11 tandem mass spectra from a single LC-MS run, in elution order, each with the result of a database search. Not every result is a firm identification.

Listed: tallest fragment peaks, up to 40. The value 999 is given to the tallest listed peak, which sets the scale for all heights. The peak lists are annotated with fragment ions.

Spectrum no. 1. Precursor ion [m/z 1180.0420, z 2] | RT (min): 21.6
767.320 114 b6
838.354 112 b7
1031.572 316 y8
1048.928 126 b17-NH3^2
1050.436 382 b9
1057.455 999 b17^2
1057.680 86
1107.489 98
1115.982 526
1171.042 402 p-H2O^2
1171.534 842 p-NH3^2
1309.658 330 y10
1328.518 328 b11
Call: RYTC[Carbamidomethyl]GEAPDYDRSQWLDVK (confidence 90%)
Molecular formula: C102H151N29O34S
Theoretical neutral mass: 2358.0699 Da
Observed mass: 2358.069 Da
Order not shown by the fragments: R1-E6, P8-D9, Y10-D11, R12-D17, V18-K19

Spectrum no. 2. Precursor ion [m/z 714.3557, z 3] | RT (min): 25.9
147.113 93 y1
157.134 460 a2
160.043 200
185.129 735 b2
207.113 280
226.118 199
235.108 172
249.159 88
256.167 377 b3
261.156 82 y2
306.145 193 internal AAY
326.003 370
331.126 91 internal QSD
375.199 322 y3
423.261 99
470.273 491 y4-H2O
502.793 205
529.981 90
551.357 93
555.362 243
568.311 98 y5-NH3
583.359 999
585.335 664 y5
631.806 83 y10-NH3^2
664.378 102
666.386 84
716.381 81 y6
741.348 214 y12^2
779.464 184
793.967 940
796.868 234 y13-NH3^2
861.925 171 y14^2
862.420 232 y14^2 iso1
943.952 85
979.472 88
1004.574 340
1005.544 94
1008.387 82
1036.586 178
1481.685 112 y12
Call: IAAYLQSDQFC[Carbamidomethyl]KMPINNK (confidence 99%)
Molecular formula: C94H149N25O28S2
Theoretical neutral mass: 2140.0445 Da
Observed mass: 2140.045 Da
Order not shown by the fragments: I1-A2, L5-Q6, S7-K12, P14-I15

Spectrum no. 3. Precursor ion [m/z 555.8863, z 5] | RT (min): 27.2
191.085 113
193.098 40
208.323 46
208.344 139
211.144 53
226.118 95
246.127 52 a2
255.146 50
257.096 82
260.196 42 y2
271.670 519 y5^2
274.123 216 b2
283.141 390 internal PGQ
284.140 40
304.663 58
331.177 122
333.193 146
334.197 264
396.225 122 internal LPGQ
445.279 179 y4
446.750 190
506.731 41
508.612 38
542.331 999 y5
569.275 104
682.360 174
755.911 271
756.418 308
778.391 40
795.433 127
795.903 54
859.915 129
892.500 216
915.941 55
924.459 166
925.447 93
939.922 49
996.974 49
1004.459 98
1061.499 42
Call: LC[Carbamidomethyl]YSSDHEKLKPQYLEELPGQLK (confidence 60%) or other (confidence 40%)
Observed mass: 2774.395 Da

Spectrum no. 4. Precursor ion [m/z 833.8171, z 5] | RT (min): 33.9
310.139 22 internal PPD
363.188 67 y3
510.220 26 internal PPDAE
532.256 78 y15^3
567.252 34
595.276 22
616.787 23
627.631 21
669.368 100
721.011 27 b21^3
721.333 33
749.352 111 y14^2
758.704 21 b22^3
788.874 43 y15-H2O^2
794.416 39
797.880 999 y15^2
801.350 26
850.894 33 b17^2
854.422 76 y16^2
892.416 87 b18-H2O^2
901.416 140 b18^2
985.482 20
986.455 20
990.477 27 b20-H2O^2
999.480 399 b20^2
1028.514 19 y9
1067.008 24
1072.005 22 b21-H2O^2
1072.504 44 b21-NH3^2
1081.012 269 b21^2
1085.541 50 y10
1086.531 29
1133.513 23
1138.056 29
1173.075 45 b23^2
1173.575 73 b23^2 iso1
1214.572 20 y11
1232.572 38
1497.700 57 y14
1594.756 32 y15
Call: TDMAGPKATKSPEEGAETPVYLALLPPDAEGPHGQFVSEK (confidence 90%)
Molecular formula: C184H286N46O62S
Theoretical neutral mass: 4164.0361 Da
Observed mass: 4164.049 Da
Order not shown by the fragments: T1-E17, P19-V20, P27-A29, P32-V37, S38-K40

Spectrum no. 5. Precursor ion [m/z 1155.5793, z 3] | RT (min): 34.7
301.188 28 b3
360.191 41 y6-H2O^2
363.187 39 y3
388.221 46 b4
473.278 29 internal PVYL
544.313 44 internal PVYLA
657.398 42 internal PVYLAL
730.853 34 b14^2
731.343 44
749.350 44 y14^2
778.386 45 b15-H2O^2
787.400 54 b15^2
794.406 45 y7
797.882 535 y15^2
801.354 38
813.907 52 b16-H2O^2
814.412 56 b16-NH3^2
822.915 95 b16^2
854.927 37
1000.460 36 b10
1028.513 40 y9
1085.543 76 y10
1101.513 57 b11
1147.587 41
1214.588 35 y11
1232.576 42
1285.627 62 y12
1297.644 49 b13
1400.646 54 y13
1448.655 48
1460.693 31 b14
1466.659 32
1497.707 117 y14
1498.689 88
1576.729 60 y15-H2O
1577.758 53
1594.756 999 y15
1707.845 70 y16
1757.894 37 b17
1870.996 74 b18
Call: ATKSPEEGAETPVYLALLPPDAEGPHGQFVSEK (confidence 99%)
Molecular formula: C155H238N38O52
Theoretical neutral mass: 3463.7147 Da
Observed mass: 3463.716 Da
Order not shown by the fragments: A1-K3, P5-E10, P12-V13, P25-H26, G27-V30, S31-K33

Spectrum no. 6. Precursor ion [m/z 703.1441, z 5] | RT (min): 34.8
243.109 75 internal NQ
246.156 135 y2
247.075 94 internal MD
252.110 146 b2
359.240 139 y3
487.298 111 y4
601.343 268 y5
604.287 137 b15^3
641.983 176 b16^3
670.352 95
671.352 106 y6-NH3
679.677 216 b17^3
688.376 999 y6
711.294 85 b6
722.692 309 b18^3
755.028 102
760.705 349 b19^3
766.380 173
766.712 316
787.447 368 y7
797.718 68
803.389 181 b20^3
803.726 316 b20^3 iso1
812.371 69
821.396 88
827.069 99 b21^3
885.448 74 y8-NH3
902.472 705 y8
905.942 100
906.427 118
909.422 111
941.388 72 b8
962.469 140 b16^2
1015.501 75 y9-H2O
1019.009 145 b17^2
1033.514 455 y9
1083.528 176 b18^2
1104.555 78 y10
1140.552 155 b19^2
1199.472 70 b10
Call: HNLC[Carbamidomethyl]GETEEEKIRVDILENQAMDVSNQLAR (confidence 99%)
Molecular formula: C144H239N45O53S2
Theoretical neutral mass: 3510.6831 Da
Observed mass: 3510.684 Da
Order not shown by the fragments: H1-N2, L3-E6, T7-E8, K11-D15, A29-R30

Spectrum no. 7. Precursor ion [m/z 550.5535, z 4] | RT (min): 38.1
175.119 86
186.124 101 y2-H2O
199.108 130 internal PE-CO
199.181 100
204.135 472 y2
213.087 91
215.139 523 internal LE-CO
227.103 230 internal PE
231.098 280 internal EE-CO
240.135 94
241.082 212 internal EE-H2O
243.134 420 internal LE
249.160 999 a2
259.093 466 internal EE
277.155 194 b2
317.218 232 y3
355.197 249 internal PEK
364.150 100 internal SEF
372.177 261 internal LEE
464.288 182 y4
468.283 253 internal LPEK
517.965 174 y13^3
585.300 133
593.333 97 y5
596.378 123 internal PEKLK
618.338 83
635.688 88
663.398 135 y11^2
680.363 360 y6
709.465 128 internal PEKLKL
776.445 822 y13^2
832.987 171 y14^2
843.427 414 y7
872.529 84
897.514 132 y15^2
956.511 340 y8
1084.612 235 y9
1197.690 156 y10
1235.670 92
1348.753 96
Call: YLEELPEKLKLYSEFLGK (confidence 99%)
Molecular formula: C105H163N21O30
Theoretical neutral mass: 2198.1875 Da
Observed mass: 2198.185 Da
Order not shown by the fragments: Y1-L2, P6-E7, G17-K18

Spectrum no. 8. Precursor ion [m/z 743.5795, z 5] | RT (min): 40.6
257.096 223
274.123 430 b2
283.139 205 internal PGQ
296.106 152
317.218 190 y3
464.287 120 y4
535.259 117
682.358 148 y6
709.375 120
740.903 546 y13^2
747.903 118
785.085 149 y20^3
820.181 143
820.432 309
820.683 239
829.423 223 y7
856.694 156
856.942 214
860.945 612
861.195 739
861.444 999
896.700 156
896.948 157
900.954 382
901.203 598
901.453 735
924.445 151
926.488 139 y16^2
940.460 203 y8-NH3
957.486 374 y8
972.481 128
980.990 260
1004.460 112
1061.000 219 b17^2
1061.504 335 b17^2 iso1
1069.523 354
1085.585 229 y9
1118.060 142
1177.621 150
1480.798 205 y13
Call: LC[Carbamidomethyl]YSSDHEKLKPQYLEELPGQLKQFSMFLGK (confidence 90%)
Molecular formula: C169H261N41O49S2
Theoretical neutral mass: 3712.8633 Da
Observed mass: 3712.861 Da
Order not shown by the fragments: L1-C2, Y3-K11, P12-L15, P19-L22, S26-M27, L29-K31

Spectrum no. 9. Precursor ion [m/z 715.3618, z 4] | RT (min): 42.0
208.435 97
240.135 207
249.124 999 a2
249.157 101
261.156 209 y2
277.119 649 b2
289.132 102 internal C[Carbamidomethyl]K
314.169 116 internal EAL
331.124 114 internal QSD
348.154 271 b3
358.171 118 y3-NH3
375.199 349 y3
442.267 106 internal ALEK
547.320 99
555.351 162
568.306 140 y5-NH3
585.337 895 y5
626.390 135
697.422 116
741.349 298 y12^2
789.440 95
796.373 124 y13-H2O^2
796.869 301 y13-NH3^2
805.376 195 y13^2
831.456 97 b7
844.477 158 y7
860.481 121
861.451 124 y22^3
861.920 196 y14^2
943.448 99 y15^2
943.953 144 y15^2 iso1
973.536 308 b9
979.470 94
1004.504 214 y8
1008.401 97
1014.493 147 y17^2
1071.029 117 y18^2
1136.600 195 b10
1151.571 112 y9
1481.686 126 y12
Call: FEALEKIAAYLQSDQFC[Carbamidomethyl]KMPINNK (confidence 99%)
Molecular formula: C128H200N32O38S2
Theoretical neutral mass: 2857.4143 Da
Observed mass: 2857.418 Da
Order not shown by the fragments: F1-E2, L4-K6, S13-Q15, K18-M19, P20-I21, N23-K24

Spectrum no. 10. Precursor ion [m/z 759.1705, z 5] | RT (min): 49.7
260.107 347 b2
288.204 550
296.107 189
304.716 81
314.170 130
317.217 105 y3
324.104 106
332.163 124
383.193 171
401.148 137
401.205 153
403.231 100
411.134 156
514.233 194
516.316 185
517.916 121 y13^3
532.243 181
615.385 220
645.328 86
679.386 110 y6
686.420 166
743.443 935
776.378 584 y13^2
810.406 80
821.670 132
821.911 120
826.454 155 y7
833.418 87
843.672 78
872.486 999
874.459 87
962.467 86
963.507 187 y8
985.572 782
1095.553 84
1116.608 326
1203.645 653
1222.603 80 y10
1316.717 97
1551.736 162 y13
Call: VC[Carbamidomethyl]YSPDFEKLKPEYLEELPTMMQHFSQFLGK (confidence 60%) or other (confidence 40%)
Observed mass: 3790.816 Da
Likely also present: AEISMLEGAVLDIR (2+, m/z 758.91): y2 at 288.204; b3 at 314.170; b4 at 401.205; y3 at 403.231; y4 at 516.316; b5 at 532.243; y5 at 615.385; b6 at 645.328; y6 at 686.420; y7 at 743.443; y8 at 872.486; y9 at 985.572; y10 at 1116.608; y11 at 1203.645; y12 at 1316.717

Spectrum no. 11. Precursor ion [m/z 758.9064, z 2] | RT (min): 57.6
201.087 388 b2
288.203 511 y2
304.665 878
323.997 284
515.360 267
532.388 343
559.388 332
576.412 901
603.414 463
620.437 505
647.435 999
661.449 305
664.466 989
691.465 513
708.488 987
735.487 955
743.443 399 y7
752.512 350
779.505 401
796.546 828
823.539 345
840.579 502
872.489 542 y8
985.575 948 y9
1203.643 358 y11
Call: AEISMLEGAVLDIR (confidence 90%)
Molecular formula: C65H113N17O22S
Theoretical neutral mass: 1515.7967 Da
Observed mass: 1515.798 Da
Order not shown by the fragments: A1-E2, S4-M5, G8-D12, I13-R14

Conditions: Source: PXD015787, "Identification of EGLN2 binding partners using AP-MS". Sampled organism(s): Homo sapiens. Experimental condition: material: cell lysate GST pull-down; extract: GST affinity purification, tryptic peptides. The proteins underwent trypsin digestion. These are HCD spectra acquired on Q Exactive.